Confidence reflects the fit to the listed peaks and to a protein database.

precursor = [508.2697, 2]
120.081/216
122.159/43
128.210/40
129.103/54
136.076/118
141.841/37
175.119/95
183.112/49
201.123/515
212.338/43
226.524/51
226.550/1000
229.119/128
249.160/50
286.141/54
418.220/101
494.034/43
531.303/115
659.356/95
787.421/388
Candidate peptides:
#1 DLGAQLGWR - confident
PTMs: none
Chemical formula: C45H70N14O13
Monoisotopic mass: 1014.5247 Da
Precursor mass error: +0.2 ppm
Intensity explained: 46%
Cleavages seen: 6 of 8
Protein match: very-long-chain enoyl-CoA reductase (FOMPIDRAFT_1021388, S8G5Y4)
Protein positions: 84-92
Measured neutral mass: 1014.525 Da
Residues the ladder does not order: D1-L2, G7-W8
Peak identities: [(175.119, "y1"), (418.220, "y3"), (531.303, "y4"), (659.356, "y5"), (787.421, "y7"), (229.119, "b2"), (286.141, "b3"), (201.123, "a2")]

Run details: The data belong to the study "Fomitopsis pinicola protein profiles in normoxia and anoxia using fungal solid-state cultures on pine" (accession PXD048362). The sample was obtained from Fomitopsis pinicola. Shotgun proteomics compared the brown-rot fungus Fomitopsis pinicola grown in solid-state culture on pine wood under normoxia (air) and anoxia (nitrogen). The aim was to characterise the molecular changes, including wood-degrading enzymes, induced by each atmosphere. Digest: trypsin. The instrument was Orbitrap Exploris 480.